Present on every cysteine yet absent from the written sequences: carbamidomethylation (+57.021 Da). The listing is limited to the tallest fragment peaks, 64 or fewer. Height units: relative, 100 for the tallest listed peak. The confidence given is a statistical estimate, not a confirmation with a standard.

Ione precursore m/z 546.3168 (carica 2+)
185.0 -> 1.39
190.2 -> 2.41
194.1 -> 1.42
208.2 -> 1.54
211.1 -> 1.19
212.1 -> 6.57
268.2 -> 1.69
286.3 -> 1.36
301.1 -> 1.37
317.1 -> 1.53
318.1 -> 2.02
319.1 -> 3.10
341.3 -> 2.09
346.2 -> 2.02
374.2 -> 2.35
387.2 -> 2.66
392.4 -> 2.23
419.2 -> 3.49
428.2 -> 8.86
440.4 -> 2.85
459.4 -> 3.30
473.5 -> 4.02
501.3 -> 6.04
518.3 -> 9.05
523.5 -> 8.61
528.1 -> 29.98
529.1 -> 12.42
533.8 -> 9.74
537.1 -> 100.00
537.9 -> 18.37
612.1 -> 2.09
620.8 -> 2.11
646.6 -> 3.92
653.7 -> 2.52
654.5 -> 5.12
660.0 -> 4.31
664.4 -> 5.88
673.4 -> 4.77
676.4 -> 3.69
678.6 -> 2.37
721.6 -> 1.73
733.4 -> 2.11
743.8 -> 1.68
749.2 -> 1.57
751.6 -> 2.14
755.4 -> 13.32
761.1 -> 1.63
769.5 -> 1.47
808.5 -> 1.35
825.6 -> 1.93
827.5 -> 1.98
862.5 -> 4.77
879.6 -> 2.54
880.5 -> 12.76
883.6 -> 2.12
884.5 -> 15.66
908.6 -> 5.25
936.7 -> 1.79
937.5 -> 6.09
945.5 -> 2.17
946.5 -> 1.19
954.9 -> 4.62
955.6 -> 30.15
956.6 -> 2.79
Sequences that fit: {"K[+8.0142]AETLISEGK[+8.0142]": "99%"}
Modifications: a heavy SILAC label on K1 and a heavy SILAC label on K10 | Theoretical neutral mass: 1090.6205 Da | Precursor error: -1.3 ppm | Explained intensity: 53% | Residues the ladder does not order: G9-K10
Fragment ions: b(2)-H2O = 190.2; y(2) = 212.1; b(3)-H2O = 319.1; y(3) = 341.3; y(4) = 428.2; parent-H2O++ = 537.1; y(6) = 654.5; b(6) = 664.4; b(7)-H2O = 733.4; b(7) = 751.6; y(7) = 755.4; b(8)-H2O = 862.5; b(8) = 880.5; y(8) = 884.5; y(9) = 955.6; y(9) 13C = 956.6

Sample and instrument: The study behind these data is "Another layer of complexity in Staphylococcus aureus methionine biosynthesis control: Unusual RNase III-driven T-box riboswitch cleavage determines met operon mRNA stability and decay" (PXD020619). The biological source of the sample is Staphylococcus aureus subsp. aureus str. Newman. Proteins were subjected to digestion with trypsin. Low-resolution MS/MS; allow 0.5 m/z on fragment masses.